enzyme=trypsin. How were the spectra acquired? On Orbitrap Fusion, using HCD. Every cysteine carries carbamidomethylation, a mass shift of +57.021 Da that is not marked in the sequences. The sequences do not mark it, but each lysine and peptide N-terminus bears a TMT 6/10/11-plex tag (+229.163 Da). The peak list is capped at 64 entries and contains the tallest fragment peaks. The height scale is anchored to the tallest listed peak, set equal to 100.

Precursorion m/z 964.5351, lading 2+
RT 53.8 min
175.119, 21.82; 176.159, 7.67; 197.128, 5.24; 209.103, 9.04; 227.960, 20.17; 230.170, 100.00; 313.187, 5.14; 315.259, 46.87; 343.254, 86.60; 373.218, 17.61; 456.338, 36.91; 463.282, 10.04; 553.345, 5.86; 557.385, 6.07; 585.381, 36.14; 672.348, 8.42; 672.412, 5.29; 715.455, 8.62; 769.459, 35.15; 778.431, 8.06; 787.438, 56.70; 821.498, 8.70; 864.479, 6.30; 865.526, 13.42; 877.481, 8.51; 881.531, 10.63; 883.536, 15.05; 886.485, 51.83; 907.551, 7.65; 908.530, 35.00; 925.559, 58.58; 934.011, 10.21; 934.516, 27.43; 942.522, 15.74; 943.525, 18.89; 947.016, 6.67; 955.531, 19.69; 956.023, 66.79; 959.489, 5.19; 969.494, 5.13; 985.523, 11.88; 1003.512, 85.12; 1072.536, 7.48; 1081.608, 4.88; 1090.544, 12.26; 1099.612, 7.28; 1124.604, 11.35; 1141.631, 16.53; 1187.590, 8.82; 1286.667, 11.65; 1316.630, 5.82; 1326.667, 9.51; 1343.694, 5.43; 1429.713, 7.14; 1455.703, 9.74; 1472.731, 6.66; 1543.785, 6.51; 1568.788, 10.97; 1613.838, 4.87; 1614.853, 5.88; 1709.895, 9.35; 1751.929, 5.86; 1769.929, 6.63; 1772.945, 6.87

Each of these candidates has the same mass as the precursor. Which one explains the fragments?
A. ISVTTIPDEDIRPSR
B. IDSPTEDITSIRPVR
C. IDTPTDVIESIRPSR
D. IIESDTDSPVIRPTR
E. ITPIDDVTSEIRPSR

Candidate D. The b and y ions that match come to 3 for A, 3 for B, 3 for C, 19 for D and 4 for E.

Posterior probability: 0.99
Fragment matches:
175.12 y1
197.13 PV internal
230.17 whole tag
315.26 a1
343.25 b1
373.22 y3
456.34 b2
463.28 y8 2+
557.39 a3
585.38 b3
672.35 y12 2+
672.41 b4
778.43 b12 2+
787.44 b5
821.50 y7-NH3
877.48 b14 2+
907.55 y8-H2O
908.53 y8-NH3
925.56 y8
955.53 p-H2O 2+
956.02 p-NH3 2+
1003.51 b7
1072.54 b8-H2O
1090.54 b8
1124.60 y10-NH3
1141.63 y10
1187.59 b9
1286.67 b10
1326.67 y12-NH3
1343.69 y12
1455.70 y13-NH3
1472.73 y13
1568.79 y14-NH3